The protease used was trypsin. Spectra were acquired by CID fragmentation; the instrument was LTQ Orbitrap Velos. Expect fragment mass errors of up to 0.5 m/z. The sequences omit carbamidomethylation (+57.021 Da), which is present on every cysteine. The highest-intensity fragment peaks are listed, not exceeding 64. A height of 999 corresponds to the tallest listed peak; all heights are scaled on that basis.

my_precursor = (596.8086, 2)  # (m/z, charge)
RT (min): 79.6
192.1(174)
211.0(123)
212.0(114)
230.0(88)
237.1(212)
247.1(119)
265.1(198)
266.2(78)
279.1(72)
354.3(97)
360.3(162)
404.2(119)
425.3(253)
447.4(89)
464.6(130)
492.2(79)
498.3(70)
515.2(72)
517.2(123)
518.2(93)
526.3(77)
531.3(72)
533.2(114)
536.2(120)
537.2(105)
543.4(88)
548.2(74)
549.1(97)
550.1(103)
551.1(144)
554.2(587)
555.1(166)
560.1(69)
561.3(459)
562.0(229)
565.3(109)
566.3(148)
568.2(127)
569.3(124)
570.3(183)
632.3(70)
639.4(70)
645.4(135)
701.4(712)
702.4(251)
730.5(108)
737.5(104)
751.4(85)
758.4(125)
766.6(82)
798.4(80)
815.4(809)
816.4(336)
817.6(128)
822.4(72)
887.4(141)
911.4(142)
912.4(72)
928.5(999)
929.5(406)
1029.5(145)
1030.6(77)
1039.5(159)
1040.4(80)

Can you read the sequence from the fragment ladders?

The uncharged mass of the precursor at m/z 596.8086 (2+) is 1191.603 Da.

y series, C-terminal residue first, counted from water plus a proton (19.018):
y 354.3: +335.3 = an open gap
y 425.3: +71.0 = A
y 554.2: +128.9 = E
y 701.4: +147.2 = F
y 815.4: +114.0 = N
y 928.5: +113.1 = L/I
y 1029.5: +101.0 = T
From the final y ion to the whole peptide (MH+): 163.1 = Y

In the b series, reading runs from the N-terminus and begins at a proton (1.007):
b2 265.1: +264.1 = tentatively T + Y, order unknown
b4 492.2: +227.1 = tentatively A + R, or K/Q + V, or L/I + N, order unknown
b5 639.4: +147.2 = F

Putting the steps together: YTLNFEA(335.3 Da). This is not a full sequence. Any L could be I.

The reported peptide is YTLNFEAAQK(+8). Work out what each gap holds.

The gap of 335.3 is AQK(+8), calculated 335.205.
Total: 1191.602 Da calculated, 1191.603 Da from the precursor.

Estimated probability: 99%
Assignments:
237.1 a2
247.1 b2-18
265.1 b2
354.3 y3
425.3 y4
492.2 b4
515.2 y9(2+)
554.2 y5
555.1 y5 isotope
639.4 b5
701.4 y6
702.4 y6 isotope
751.4 b6-17
798.4 y7-17
815.4 y7
816.4 y7 isotope
822.4 b7-17
911.4 y8-17
912.4 y8-17 isotope
928.5 y8
929.5 y8 isotope
1029.5 y9
1030.6 y9 isotope